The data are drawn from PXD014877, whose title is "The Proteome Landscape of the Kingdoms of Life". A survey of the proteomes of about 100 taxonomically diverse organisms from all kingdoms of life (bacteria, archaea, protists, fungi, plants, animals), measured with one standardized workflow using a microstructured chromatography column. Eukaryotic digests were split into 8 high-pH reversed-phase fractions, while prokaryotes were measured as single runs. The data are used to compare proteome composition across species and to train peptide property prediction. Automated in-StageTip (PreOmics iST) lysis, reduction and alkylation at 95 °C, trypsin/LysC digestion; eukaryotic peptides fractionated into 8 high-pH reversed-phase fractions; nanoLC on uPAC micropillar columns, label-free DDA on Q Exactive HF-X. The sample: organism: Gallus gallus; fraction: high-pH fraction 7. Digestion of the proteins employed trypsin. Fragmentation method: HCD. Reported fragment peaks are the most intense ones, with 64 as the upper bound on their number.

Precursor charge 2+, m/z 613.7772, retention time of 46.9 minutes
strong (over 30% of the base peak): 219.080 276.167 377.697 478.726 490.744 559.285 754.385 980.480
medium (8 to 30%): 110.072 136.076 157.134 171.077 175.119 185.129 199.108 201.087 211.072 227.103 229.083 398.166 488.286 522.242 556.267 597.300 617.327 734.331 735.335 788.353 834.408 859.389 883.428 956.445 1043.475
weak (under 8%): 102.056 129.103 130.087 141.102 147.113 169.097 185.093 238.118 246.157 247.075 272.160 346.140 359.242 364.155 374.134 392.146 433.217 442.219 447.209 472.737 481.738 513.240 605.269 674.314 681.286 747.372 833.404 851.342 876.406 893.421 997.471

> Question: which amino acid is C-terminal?
That is arginine (R).

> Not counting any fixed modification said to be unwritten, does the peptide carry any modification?
Nope.

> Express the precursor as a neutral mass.
Neutral mass = 2 × (m/z − 1.00728) = 1225.540 Da.

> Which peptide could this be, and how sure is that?
DMPEHEEIAR
Estimated probability: 0.99

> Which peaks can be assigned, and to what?
175.119 is y1 | 246.157 is y2 | 359.242 is y3 | 488.286 is y4 | 617.327 is y5 | 754.385 is y6 | 377.697 is y6 2+ | 883.428 is y7 | 442.219 is y7 2+ | 980.480 is y8 | 490.744 is y8 2+ | 556.267 is y9 2+ | 247.075 is b2 | 433.217 is y7-H2O 2+ | 481.738 is y8-H2O 2+ | 219.080 is a2 | 605.269 is precursor-NH3 2+ | 199.108 is internal-PE-CO | 227.103 is internal-PE | 735.335 is internal-PEHEEI | 102.056 is imm(E) | 110.072 is imm(H)
Looks chimeric with: ALSPANDPADTR (2+), giving 185.129 is b2 | 272.160 is b3 | 276.167 is y2 | 559.285 is y5 | 674.314 is y6 | 788.353 is y7 | 859.389 is y8 | 956.445 is y9 | 1043.475 is y10